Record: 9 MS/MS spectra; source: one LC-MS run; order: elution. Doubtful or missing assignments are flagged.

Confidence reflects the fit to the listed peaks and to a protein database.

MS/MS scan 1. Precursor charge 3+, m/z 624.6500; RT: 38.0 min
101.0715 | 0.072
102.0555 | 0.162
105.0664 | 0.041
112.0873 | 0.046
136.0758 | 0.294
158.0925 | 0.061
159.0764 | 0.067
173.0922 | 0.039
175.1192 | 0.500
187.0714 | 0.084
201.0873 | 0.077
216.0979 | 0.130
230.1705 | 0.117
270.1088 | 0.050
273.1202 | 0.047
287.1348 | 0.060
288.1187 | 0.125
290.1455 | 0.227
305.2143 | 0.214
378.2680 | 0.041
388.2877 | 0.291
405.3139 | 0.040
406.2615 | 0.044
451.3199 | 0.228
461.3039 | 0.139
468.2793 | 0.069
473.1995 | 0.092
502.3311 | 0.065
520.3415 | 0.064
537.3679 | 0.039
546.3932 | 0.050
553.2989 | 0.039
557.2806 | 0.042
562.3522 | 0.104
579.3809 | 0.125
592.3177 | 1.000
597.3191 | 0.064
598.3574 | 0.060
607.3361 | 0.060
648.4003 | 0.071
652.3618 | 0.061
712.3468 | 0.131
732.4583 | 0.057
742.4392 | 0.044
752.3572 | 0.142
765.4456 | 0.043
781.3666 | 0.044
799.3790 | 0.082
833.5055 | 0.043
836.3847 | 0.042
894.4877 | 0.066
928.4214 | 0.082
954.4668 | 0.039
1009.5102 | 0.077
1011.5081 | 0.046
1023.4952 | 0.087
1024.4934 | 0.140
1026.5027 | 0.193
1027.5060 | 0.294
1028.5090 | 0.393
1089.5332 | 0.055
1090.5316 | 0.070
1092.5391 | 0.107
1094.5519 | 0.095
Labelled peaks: immonium Q = 101.0715, immonium E = 102.0555, immonium Y = 136.0758, cleaved tag = 305.2143, y(1)+ = 451.3199, b(1)+ = 468.2793, y(2)-NH3+ = 562.3522, y(2)+ = 579.3809, b(2)+ = 597.3191, b(3)+ = 712.3468, y(3)+ = 742.4392, b(4)-H2O+ = 781.3666, b(4)+ = 799.3790, b(5)+ = 928.4214
Ranked matches:
#1 (tmtpro)-YEDSENSYQK(tmtpro) with an M+1 precursor: 99%

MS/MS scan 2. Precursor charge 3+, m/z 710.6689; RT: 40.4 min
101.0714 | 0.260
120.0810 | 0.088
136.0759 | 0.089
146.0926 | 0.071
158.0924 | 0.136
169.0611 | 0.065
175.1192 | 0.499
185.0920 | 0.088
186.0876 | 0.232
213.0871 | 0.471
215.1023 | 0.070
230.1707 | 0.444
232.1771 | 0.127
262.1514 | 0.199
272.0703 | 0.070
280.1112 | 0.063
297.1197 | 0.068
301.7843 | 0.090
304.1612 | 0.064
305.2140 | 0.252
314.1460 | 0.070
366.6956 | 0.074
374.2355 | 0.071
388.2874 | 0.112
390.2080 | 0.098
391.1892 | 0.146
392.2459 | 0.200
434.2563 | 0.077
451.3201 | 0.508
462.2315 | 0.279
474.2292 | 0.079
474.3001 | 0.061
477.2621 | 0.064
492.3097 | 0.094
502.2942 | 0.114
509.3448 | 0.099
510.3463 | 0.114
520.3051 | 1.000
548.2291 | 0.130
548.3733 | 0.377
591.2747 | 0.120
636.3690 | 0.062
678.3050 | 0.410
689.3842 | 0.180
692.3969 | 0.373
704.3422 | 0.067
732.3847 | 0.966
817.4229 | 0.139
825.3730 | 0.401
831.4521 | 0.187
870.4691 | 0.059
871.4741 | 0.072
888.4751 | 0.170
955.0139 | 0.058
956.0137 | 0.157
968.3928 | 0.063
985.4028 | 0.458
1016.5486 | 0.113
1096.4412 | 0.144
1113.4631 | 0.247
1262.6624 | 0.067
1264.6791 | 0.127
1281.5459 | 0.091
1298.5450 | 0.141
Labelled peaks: immonium Q = 101.0714, immonium F = 120.0810, y(1)-NH3+ = 158.0924, y(1)+ = 175.1192, internal PD-CO = 185.0920, internal GQ = 186.0876, internal PD = 213.0871, internal DV = 215.1023, y(2)+ = 304.1612, cleaved tag = 305.2140, internal GQQ = 314.1460, y(3)+ = 391.1892, b(1)+ = 392.2459, y(4)+ = 462.2315, a(2)+ = 492.3097, b(2)-H2O+ = 502.2942, b(2)+ = 520.3051, y(9)-H2O++ = 548.2291, y(5)+ = 591.2747, y(6)+ = 678.3050, b(4)+ = 732.3847, y(7)+ = 825.3730, b(5)+ = 831.4521, b(6)-H2O+ = 870.4691, b(6)-H2O+ isotope = 871.4741, b(6)+ = 888.4751, y(8)+ = 985.4028, y(9)-NH3+ = 1096.4412, y(9)+ = 1113.4631, y(11)+ = 1298.5450
Ranked matches:
#1 (tmtpro)-SQPDVGQQC(cam)FSEASER with an M+1 precursor: 99%

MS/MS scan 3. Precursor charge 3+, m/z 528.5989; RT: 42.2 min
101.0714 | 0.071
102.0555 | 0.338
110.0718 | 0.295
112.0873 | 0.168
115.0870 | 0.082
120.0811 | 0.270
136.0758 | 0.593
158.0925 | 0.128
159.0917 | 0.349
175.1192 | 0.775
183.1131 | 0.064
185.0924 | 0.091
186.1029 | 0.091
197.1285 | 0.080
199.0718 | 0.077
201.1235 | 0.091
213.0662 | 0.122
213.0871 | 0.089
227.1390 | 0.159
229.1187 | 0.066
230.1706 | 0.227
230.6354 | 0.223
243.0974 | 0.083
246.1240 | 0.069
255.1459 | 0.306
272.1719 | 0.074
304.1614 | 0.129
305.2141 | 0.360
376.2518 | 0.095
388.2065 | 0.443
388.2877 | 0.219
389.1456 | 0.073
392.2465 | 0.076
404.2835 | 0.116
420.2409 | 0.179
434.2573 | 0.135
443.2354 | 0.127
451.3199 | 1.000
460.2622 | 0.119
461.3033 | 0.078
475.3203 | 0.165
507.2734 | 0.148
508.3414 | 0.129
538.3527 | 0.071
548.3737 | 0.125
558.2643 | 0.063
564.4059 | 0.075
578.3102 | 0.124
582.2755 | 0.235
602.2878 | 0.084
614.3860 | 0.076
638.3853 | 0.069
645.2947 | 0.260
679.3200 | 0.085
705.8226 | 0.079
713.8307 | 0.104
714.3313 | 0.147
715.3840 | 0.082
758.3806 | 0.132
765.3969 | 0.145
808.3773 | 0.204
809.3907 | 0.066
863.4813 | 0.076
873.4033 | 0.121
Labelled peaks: immonium E = 102.0555, immonium R-NH3 = 112.0873, y(1)-NH3+ = 158.0925, immonium W = 159.0917, y(1)+ = 175.1192, y(3)++ = 230.6354, y(2)+ = 304.1614, cleaved tag = 305.2141, y(6)++ = 388.2065, internal SWD = 389.1456, a(1)+ = 392.2465, b(1)+ = 420.2409, y(3)-NH3+ = 443.2354, y(3)+ = 460.2622, b(2)+ = 507.2734, y(4)-NH3+ = 558.2643, y(9)++ = 582.2755, y(5)-NH3+ = 645.2947, y(6)-NH3+ = 758.3806, b(4)+ = 808.3773, y(7)-NH3+ = 873.4033
Ranked matches:
#1 (tmtpro)-DSWDLSDRER with an M+1 precursor: 99%

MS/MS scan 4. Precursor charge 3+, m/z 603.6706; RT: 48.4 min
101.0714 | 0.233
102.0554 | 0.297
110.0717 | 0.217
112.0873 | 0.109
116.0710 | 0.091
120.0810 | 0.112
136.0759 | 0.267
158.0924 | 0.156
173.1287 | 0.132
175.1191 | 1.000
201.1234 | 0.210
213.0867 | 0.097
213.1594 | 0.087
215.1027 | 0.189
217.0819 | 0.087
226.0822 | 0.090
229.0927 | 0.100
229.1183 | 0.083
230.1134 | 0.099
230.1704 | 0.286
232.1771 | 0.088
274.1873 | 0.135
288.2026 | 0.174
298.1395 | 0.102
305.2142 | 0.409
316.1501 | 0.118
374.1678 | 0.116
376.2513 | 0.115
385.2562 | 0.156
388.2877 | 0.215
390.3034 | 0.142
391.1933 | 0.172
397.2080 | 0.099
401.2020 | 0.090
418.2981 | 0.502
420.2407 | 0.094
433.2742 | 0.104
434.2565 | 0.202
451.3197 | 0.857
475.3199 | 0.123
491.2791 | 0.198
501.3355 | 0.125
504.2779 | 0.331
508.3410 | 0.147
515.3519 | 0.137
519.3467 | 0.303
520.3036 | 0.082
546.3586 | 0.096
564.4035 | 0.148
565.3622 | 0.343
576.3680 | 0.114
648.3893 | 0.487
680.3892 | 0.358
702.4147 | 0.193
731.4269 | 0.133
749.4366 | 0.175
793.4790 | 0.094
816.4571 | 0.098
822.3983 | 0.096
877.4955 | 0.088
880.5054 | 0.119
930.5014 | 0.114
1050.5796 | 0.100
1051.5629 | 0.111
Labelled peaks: immonium Q = 101.0714, immonium E = 102.0554, immonium R-NH3 = 112.0873, y(1)-NH3+ = 158.0924, y(1)+ = 175.1191, cleaved tag = 305.2142, y(3)-NH3+ = 374.1678, a(1)+ = 390.3034, y(3)+ = 391.1933, b(1)+ = 418.2981, b(2)-H2O+ = 501.3355, y(4)+ = 504.2779, b(2)+ = 519.3467, b(3)+ = 648.3893, y(6)+ = 702.4147, b(4)-H2O+ = 731.4269, b(4)+ = 749.4366, y(7)+ = 816.4571, b(5)+ = 877.4955, y(8)+ = 930.5014
Ranked matches:
#1 (tmtpro)-ITETQNNVVITDR with an M+2 precursor: 99%

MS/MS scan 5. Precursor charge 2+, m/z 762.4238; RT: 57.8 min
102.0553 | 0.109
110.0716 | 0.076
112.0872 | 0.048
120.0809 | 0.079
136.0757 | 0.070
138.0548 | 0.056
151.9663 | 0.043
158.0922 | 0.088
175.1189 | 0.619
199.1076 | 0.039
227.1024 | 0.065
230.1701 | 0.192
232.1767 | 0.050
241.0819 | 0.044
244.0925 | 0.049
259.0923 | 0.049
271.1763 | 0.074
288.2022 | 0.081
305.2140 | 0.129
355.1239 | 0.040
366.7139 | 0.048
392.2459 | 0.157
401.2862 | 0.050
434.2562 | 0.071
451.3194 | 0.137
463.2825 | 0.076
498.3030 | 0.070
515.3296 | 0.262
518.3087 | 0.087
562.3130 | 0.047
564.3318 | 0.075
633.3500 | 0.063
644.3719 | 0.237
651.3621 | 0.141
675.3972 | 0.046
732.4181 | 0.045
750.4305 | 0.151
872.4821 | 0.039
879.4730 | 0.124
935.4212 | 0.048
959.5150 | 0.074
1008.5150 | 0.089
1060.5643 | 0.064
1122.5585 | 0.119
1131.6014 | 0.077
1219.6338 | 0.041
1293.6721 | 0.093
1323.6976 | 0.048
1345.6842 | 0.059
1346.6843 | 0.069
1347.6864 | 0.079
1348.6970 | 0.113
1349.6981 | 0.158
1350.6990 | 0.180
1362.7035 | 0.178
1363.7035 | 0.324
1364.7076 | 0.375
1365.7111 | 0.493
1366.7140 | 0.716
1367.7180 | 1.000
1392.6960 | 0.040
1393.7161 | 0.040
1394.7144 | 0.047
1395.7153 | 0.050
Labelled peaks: immonium E = 102.0553, immonium R-NH3 = 112.0872, y(1)-NH3+ = 158.0922, y(1)+ = 175.1189, y(2)-NH3+ = 271.1763, y(2)+ = 288.2022, cleaved tag = 305.2140, b(1)+ = 392.2459, y(3)+ = 401.2862, b(2)+ = 463.2825, y(4)-NH3+ = 498.3030, y(4)+ = 515.3296, b(3)+ = 564.3318, b(4)-H2O+ = 633.3500, y(5)+ = 644.3719, b(4)+ = 651.3621, b(5)-H2O+ = 732.4181, b(5)+ = 750.4305, y(7)+ = 872.4821, b(6)+ = 879.4730, y(8)+ = 959.5150, b(7)+ = 1008.5150, y(9)+ = 1060.5643, b(8)+ = 1122.5585, y(10)+ = 1131.6014
Ranked matches:
#1 (tmtpro)-SATSVEENILR with an M+1 precursor: 99%

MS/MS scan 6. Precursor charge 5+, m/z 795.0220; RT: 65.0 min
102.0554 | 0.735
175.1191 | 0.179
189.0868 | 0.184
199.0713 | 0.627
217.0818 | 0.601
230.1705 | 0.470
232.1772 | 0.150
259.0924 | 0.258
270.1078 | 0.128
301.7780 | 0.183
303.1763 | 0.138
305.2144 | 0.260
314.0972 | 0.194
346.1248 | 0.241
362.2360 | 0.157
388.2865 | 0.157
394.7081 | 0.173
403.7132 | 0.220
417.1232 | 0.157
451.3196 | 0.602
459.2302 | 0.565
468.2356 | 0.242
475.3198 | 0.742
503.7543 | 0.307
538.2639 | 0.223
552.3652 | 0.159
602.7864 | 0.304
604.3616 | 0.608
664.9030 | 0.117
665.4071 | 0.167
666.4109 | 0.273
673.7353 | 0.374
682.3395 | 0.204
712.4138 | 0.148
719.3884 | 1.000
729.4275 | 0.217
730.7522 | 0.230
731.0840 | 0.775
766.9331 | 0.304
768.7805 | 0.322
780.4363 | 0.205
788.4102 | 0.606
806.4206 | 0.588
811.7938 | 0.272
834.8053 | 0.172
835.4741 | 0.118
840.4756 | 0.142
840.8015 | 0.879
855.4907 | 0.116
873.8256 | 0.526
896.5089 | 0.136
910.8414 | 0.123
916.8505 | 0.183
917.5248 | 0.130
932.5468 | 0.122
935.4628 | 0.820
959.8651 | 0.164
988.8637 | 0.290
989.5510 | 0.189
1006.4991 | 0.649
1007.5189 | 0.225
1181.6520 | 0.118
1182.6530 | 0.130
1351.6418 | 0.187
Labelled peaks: immonium E = 102.0554, internal SE-CO = 189.0868, internal SE-H2O = 199.0713, internal SE = 217.0818, internal EE = 259.0924, cleaved tag = 305.2144, internal SEE = 346.1248, b(1)+ = 362.2360, y(1)+ = 451.3196, b(2)+ = 475.3198, y(2)+ = 552.3652, b(3)+ = 604.3616, y(6)++ = 664.9030, y(6)++ isotope = 665.4071, y(3)+ = 666.4109, y(9)+++ = 673.7353, b(4)+ = 719.3884, y(7)++ = 729.4275, y(11)+++ = 731.0840, y(12)+++ = 768.7805, b(5)-H2O+ = 788.4102, b(5)+ = 806.4206, y(13)+++ = 811.7938, y(14)+++ = 840.8015, y(15)+++ = 873.8256, y(5)+ = 896.5089, b(6)+ = 935.4628, y(18)+++ = 988.8637, b(7)+ = 1006.4991
Ranked matches:
#1 (tmtpro)-GIEDSEASEEVSEIGDK(tmtpro)EEK(tmtpro)TENTK(tmtpro) with an M+1 precursor: 99%

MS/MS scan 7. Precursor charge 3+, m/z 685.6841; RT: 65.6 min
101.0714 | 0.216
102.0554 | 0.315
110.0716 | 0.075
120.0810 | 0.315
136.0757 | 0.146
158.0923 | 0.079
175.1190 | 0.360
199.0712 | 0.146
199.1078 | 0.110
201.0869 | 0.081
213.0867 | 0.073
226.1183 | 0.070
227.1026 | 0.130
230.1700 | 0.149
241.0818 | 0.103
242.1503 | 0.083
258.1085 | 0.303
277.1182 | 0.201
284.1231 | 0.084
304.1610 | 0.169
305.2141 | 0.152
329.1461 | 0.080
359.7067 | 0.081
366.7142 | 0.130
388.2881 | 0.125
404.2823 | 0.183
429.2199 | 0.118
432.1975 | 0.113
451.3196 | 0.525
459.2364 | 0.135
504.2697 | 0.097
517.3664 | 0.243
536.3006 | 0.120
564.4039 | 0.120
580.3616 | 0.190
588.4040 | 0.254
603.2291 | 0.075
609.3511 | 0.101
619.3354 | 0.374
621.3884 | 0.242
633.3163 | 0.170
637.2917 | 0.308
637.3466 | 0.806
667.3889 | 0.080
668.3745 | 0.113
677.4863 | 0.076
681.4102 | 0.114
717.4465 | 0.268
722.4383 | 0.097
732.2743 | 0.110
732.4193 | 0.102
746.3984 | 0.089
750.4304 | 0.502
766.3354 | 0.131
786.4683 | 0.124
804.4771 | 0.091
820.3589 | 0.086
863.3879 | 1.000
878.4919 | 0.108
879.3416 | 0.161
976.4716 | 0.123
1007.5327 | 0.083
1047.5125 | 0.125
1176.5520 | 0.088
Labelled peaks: immonium Q = 101.0714, immonium E = 102.0554, immonium F = 120.0810, y(1)-NH3+ = 158.0923, y(1)+ = 175.1190, internal PE-CO = 199.1078, internal EA = 201.0869, internal PE = 227.1026, internal IQ = 242.1503, internal QE = 258.1085, internal FE = 277.1182, internal PEG = 284.1231, y(2)+ = 304.1610, cleaved tag = 305.2141, internal QEA = 329.1461, y(7)++ = 432.1975, b(3)+ = 536.3006, a(4)+ = 609.3511, b(4)-H2O+ = 619.3354, y(5)+ = 637.2917, b(4)+ = 637.3466, a(5)+ = 722.4383, b(5)-H2O+ = 732.4193, b(5)+ = 750.4304, y(6)+ = 766.3354, y(7)+ = 863.3879, b(6)+ = 878.4919, y(8)+ = 976.4716, b(7)+ = 1007.5327, y(9)+ = 1047.5125, y(10)+ = 1176.5520
Ranked matches:
#1 (tmtpro)-GSSTIQEALPEGFEER with an M+1 precursor: 99%

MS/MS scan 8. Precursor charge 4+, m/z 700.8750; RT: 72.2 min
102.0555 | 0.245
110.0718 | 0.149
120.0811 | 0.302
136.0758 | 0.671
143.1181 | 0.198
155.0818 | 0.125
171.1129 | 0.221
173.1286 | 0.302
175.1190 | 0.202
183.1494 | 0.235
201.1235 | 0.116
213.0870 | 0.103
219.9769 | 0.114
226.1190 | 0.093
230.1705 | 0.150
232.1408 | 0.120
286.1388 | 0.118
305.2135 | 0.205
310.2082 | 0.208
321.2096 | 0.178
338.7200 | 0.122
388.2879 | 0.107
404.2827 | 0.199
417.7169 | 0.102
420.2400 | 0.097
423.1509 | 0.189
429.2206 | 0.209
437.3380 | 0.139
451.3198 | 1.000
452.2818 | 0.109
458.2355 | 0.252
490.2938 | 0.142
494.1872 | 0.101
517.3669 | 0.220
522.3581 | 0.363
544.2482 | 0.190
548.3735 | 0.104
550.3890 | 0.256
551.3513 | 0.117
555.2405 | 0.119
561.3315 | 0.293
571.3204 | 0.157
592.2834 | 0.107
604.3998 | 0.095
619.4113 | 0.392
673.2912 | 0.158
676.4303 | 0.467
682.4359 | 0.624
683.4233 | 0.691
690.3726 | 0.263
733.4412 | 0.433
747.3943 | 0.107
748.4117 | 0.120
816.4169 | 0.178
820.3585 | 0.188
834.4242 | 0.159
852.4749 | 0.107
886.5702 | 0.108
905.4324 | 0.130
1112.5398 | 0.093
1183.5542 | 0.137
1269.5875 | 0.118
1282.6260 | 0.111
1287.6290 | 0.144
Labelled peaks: immonium E = 102.0555, immonium Y = 136.0758, internal GPA = 226.1190, internal DAV = 286.1388, cleaved tag = 305.2135, y(3)++ = 310.2082, y(4)++ = 338.7200, y(1)+ = 451.3198, b(2)+ = 490.2938, y(2)+ = 522.3581, b(3)+ = 561.3315, y(3)+ = 619.4113, y(4)+ = 676.4303, b(4)+ = 690.3726, b(5)+ = 747.3943, y(6)+ = 886.5702
Ranked matches:
#1 (tmtpro)-NAAEGTYDAVIVDSSDPIGPAK(tmtpro) with an M+2 precursor: 90%

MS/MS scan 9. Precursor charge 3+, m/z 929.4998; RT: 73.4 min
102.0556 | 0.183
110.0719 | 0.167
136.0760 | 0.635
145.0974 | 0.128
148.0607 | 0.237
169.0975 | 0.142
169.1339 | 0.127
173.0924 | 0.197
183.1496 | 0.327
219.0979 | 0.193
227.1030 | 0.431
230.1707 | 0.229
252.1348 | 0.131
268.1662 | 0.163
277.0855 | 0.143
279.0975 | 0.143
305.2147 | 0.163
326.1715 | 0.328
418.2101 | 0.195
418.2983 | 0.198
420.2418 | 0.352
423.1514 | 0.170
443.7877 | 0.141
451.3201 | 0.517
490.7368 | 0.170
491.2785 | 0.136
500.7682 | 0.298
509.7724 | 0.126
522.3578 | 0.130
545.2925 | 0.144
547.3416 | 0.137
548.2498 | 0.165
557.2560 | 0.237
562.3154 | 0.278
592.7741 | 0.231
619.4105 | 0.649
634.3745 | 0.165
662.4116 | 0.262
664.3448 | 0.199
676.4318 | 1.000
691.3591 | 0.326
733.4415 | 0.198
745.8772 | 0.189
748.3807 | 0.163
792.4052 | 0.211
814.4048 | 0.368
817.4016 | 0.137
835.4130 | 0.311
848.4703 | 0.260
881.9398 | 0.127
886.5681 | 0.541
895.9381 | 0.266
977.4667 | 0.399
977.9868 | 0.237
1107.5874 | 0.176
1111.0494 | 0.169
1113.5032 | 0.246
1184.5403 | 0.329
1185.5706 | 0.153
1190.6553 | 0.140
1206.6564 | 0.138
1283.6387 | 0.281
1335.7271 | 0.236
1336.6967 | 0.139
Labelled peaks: immonium E = 102.0556, immonium Y = 136.0760, internal PIG = 268.1662, cleaved tag = 305.2147, internal DPI = 326.1715, b(1)+ = 420.2418, internal GSYD = 423.1514, y(6)++ = 443.7877, y(1)+ = 451.3201, b(2)+ = 491.2785, y(2)+ = 522.3578, b(3)-NH3+ = 545.2925, b(3)+ = 562.3154, y(3)+ = 619.4105, y(4)+ = 676.4318, b(4)+ = 691.3591, b(5)+ = 748.3807, b(6)-H2O+ = 817.4016, b(6)+ = 835.4130, y(6)+ = 886.5681, b(8)+ = 1113.5032, b(9)+ = 1184.5403
Ranked matches:
#1 (tmtpro)-N(deam)AAEGSYDAVIVDSSDPIGPAK(tmtpro) with an M+1 precursor: 60%
#2 other: 40%

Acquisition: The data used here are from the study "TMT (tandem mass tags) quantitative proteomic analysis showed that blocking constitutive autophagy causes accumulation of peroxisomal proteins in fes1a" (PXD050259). The sample was taken from Arabidopsis thaliana. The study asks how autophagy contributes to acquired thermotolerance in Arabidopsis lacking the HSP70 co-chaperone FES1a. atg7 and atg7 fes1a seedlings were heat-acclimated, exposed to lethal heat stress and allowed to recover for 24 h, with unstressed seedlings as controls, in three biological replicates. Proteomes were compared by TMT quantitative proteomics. Experimental condition: material: seedlings; medium: MS solid medium. The digest was prepared with trypsin. Tandem mass spectra were obtained on Q Exactive HF by means of HCD fragmentation.